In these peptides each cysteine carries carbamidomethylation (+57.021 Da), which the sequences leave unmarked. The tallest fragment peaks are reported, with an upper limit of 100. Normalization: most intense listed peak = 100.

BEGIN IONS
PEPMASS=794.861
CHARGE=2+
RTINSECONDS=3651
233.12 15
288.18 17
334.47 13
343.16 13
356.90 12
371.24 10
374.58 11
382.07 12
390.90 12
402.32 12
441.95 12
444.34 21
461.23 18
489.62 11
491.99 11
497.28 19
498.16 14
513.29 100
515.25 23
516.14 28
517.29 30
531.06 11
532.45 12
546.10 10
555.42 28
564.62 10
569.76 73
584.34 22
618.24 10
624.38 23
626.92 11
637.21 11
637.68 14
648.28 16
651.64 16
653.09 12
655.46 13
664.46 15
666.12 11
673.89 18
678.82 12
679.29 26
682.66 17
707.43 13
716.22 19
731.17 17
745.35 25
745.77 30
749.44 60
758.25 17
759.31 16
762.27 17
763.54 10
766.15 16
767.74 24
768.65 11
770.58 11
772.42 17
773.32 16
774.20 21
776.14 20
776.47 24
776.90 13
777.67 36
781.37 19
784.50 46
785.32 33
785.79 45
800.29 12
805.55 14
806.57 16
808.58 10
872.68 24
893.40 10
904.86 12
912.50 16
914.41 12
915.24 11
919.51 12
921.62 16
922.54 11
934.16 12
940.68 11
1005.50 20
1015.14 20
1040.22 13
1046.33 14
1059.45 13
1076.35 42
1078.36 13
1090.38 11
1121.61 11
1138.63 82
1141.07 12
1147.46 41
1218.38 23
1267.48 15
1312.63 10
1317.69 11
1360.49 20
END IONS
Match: GDDYPEGAEAAPLGAR (prob. 0.99)
Modifications: none; Formula: C67H101N19O26; Calculated mass: 1587.7165 Da; Intensity explained: 25%; Protein match: Sulfatase N-terminal domain-containing protein (AB1Y20_017051, A0AB34IBI5); Organism: Prymnesium parvum; Precursor neutral mass: 1587.707 Da; Order not shown by the fragments: G1-D3, P5-E6, G7-A8, P12-R16
Fragment ions: y5 at 513.29, y12 at 1138.63, y12^2+ at 569.76, y8 at 784.50, prec-H2O^2+ at 785.79, b11 at 1076.35, y6 at 584.34, b10 at 1005.50, b7-H2O at 716.22, b3 at 288.18, y10 at 912.50, y7 at 655.46

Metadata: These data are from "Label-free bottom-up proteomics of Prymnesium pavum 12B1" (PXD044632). The sample originates from Prymnesium parvum. Bottom-up label-free proteomics of the haptophyte alga Prymnesium parvum strain 12B1, aimed at finding tryptic peptides that confirm expression of the putative giant PKZILLA polyketide synthase proteins. One cell pellet was digested and injected three times as technical replicates. Conditions of this sample: strain: 12B1; material: lyophilized cell pellet; extract: tryptic peptides (urea/SDS lysate). Proteolysis: trypsin. Peptides were fragmented with CID and the spectra were recorded on Orbitrap Fusion. Low-resolution MS/MS; allow 0.5 m/z on fragment masses.